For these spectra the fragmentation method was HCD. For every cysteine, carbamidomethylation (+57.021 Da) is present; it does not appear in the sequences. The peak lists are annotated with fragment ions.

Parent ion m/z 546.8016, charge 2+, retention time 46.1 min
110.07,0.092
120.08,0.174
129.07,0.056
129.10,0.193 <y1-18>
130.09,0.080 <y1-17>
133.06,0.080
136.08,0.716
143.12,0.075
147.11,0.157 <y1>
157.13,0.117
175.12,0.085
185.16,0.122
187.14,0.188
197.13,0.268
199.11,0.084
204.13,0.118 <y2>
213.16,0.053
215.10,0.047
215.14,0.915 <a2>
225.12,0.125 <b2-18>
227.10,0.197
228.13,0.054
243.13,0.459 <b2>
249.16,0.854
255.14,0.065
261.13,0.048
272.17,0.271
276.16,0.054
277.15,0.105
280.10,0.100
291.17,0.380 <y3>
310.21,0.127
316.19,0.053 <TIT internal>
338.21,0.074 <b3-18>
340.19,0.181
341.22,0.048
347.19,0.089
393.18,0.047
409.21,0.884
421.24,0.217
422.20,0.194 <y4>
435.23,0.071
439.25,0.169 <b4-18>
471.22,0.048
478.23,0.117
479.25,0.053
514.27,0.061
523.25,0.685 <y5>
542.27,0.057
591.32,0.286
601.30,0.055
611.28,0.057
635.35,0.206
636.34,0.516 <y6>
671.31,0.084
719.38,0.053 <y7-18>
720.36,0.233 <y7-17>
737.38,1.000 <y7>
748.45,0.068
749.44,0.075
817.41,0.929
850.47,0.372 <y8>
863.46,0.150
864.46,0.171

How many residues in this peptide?
10 residues long.

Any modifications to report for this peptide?
Negative.

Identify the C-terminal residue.
Residue: lysine (K).

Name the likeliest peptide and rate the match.
ELITITMSGK, 99%

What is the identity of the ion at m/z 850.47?
The ion y8 accounts for m/z 850.47: the last 8 residues (ITITMSGK), charge 1+.

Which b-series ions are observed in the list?
b2.